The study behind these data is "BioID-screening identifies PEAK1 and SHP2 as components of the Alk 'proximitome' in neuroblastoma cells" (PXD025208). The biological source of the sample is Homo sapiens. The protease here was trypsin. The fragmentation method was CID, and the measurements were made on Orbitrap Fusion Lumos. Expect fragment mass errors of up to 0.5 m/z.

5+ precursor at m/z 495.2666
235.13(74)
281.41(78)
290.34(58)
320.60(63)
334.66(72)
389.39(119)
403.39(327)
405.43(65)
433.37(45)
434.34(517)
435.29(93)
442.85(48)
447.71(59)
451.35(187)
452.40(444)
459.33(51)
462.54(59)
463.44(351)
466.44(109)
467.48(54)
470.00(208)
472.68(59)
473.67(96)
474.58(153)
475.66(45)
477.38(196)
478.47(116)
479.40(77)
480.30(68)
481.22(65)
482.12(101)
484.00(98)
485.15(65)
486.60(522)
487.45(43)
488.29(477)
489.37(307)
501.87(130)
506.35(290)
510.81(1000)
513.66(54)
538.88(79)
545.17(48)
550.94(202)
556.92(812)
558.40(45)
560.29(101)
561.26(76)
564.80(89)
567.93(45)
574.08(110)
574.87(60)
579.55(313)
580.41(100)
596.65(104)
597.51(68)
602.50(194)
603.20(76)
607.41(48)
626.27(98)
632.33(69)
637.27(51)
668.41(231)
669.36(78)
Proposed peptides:
1. (tmtpro)-EPHHPAQTGHVSHSSQK(tmtpro): confident
Mods: a TMTpro tag on the N-terminus and a TMTpro tag on K17
Chemical formula: C94[13C]14H168N30[15N]4O32
Calculated monoisotopic mass: 2471.2915 Da
Mass error: +2.1 ppm
Matched intensity: 28%
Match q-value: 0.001
Organism: Homo sapiens
Stretches of unproven order: P2-H3, P5-G9, V11-S15
Fragment assignments:
  451.35 y1
  579.55 y2
  607.41 y8(2+)
  556.92 y13(3+)
  434.34 b1
  668.41 b3
  403.39 b4(2+)
  466.44 b10(3+)
  435.29 b1+i
  580.41 y2+i
  669.36 b3+i